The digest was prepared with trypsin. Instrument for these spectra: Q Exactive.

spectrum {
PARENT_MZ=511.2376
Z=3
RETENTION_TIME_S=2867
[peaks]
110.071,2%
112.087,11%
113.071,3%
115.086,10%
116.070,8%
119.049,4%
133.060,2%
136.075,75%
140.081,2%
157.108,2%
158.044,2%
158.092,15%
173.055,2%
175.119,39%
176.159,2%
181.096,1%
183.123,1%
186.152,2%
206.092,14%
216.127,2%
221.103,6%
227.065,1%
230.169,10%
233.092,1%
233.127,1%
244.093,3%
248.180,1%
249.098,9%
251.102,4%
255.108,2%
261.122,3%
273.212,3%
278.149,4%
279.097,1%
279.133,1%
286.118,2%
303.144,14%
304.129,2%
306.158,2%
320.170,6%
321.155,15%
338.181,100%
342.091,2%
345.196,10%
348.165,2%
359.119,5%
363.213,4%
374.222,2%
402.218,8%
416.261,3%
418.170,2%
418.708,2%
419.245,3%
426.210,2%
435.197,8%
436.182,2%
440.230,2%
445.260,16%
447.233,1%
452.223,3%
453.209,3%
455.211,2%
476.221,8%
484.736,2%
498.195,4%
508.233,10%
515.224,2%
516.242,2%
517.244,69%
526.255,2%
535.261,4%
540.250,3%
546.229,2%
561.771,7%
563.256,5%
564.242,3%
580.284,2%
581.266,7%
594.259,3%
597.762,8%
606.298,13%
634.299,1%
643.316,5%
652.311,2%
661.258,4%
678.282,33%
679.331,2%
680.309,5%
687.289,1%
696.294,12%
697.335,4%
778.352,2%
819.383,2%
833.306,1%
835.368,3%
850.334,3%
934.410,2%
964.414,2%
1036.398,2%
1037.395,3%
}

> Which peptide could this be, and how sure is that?
(+229.16)-DGDYRDQDYR
Estimated confidence: firm

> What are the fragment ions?
y1 175.119
y2 338.181
y3 453.209
y4 581.266
y5 696.294
y7++ 508.233
y9++ 594.259
b1 345.196
b2 402.218
b3 517.244
b4 680.309
b5++ 418.708
b6++ 476.221
b7++ 540.250
b8++ 597.762
y1-H2O 157.108
y1-NH3 158.092
y2-H2O 320.170
y2-NH3 321.155
y3-H2O 435.197
y3-NH3 436.182
y4-H2O 563.256
y4-NH3 564.242
y5-H2O 678.282
y6-NH3 835.368
b5-NH3 819.383
b6-NH3 934.410
a2 374.222
a4 652.311
int. GD 173.055
int. DQ 244.093
int. DY-CO 251.102
int. DY 279.097
int. DQD 359.119
int. RDQD 515.224
immonium R-NH3 112.087
immonium Y 136.075
intact tag 230.169